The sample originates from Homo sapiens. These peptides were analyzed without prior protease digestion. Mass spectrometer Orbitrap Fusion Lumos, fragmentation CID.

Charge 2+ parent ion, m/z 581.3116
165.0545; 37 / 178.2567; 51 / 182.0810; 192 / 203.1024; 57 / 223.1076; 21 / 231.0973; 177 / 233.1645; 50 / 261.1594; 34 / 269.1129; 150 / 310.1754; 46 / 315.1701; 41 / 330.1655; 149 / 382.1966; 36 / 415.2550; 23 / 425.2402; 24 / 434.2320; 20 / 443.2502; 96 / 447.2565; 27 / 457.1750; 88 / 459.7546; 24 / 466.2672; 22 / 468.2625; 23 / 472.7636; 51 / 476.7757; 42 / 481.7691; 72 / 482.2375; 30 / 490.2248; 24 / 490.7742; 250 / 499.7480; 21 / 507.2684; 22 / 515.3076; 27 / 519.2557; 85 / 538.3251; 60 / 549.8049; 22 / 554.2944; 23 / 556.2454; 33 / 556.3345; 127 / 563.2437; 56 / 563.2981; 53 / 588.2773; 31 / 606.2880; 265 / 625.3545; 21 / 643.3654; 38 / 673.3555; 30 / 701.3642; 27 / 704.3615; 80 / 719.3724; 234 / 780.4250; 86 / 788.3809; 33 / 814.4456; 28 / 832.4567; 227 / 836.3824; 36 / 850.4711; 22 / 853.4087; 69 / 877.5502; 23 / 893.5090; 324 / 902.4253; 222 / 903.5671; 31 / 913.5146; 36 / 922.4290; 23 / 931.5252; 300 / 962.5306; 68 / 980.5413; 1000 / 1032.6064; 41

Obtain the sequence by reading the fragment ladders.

The precursor at m/z 581.3116, charge 2+, has a neutral mass of 1160.609 Da.

y-ion series, C-terminus onward, starting at 19.018 (water plus a proton):
y1 182.0810: +163.0632 = Y
y2 269.1129: +87.0319 = S
y3 382.1966: +113.0837 = L/I
y4 519.2557: +137.0591 = H
y5 606.2880: +87.0323 = S
y6 719.3724: +113.0844 = L/I
y7 832.4567: +113.0843 = L/I
y8 931.5252: +99.0685 = V
How far from the last y ion to MH+? 230.09 = a gap that may be E + T, or M + V (this step gives no order)

The b-ion series, read from the N-terminus, with a start of 1.007 (one proton):
b2 231.0973: +230.0900 = a gap that may be E + T, or M + V (this step gives no order)
b3 330.1655: +99.0682 = V
b4 443.2502: +113.0847 = L/I
b5 556.3345: +113.0843 = L/I
b6 643.3654: +87.0309 = S
b7 780.4250: +137.0596 = H
b8 893.5090: +113.0840 = L/I
b9 980.5413: +87.0323 = S
Last b -> MH+ - H2O (whole peptide): 163.06 = Y

Together the steps give (230.0900 Da)VLLSHLSY, with each open stretch written as its mass. I and L are not distinguished.

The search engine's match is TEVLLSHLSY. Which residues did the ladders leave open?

Gap 230.0900 -> TE (230.090)
Its calculated mass is 1160.608 Da, and the precursor gives 1160.609.

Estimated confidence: 99%
Peaks accounted for: y1 182.0810, y2 269.1129, y3 382.1966, y4 519.2557, y5 606.2880, y6 719.3724, y7 832.4567, y8 931.5252, y8 2+ 466.2672, b2 231.0973, b3 330.1655, b4 443.2502, b5 556.3345, b6 643.3654, b7 780.4250, b8 893.5090, b8 2+ 447.2565, b9 980.5413, b9 2+ 490.7742, y5-H2O 588.2773, y6-H2O 701.3642, y7-H2O 814.4456, y8-H2O 913.5146, b4-H2O 425.2402, b5-H2O 538.3251, b6-H2O 625.3545, b9-H2O 962.5306, b9-H2O 2+ 481.7691, a2 203.1024, a4 415.2550
Probable second peptide in the scan: FLNDSYLKY, 2+, precursor 581.79. Ions: b2 261.1594, y2 310.1754, y5 673.3555, y6 788.3809, b7 853.4087, y7 902.4253